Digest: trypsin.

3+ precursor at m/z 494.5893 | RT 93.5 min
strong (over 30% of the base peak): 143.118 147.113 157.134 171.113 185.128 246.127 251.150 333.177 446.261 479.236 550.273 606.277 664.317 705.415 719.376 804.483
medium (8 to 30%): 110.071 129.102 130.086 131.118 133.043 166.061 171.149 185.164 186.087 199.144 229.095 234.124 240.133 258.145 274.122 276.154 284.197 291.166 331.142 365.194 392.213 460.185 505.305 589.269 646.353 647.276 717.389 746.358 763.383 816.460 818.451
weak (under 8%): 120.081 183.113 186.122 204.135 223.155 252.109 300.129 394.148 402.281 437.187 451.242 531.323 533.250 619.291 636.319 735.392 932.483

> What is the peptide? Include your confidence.
LHNNANVLC[+57.0215]LGEK
ID confidence: near certain, 99%

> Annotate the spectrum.
y6	719.376
b6	664.317
y3	333.177
y4	446.261
b2	251.150
b4	479.236
b5	550.273
y1	147.113
y1-H2O	129.102
b7	763.383
internal C[+57.0215]LG	331.142
imm(H)	110.071
y1-NH3	130.086
b7-NH3	746.358
y7	818.451
imm(C(cam))	133.043
internal C[+57.0215]LGE	460.185
b3	365.194
y5-NH3	589.269
y2-H2O	258.145
y2	276.154
b5-NH3	533.250
internal HNNA	437.187
a6	636.319
y8	932.483
internal NNA	300.129
a4	451.242
a7	735.392
a2	223.155
Likely also present: AIVVTITSGK (2+), giving b2 185.128, y2 204.135, b3 284.197, y3 291.166, y4 392.213, y7 705.415, y8 804.483